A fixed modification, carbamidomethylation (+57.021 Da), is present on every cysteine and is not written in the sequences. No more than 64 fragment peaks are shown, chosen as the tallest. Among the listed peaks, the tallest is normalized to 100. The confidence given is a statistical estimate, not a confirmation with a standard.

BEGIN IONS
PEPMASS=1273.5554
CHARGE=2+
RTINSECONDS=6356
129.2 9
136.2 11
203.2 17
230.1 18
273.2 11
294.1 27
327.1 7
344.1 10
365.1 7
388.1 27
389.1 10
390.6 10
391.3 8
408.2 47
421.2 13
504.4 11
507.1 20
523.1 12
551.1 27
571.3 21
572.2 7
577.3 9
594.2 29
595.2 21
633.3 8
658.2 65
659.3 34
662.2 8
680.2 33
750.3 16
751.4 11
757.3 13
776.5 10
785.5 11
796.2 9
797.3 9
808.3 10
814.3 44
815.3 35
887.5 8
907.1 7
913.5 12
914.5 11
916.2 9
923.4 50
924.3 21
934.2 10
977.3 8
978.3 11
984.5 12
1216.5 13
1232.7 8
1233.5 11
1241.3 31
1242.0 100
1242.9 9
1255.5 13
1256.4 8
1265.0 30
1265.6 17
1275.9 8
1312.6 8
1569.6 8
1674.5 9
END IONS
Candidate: DSGQYEKDFLEADAYGVSYNM[Oxidation]K, very strong
Mods: oxidation on M21; Matched intensity: 48%; Bonds covered: 14 of 21; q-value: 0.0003; Order not shown by the fragments: D1-S2, G3-Q4, F9-E11, A12-A14, M21-K22
Interpreted peaks: 203.2 = b2; 294.1 = y2; 388.1 = b4; 408.2 = y3; 523.1 = a5; 551.1 = b5; 571.3 = y4; 572.2 = y4 isotope; 658.2 = y5; 659.3 = y5 isotope; 662.2 = b6-H2O; 680.2 = b6; 757.3 = y6; 785.5 = b14²⁺; 808.3 = b7; 814.3 = y7; 923.4 = b8; 924.3 = b8 isotope; 934.2 = y16²⁺; 977.3 = y8; 1216.5 = y11-H2O or y21²⁺; 1265.0 = prec-H2O²⁺; 1312.6 = b11; 1569.6 = b14

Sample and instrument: Protease: trypsin. Fragment ions were generated by HCD. Fragment masses are of low resolution, good to about 0.5 m/z.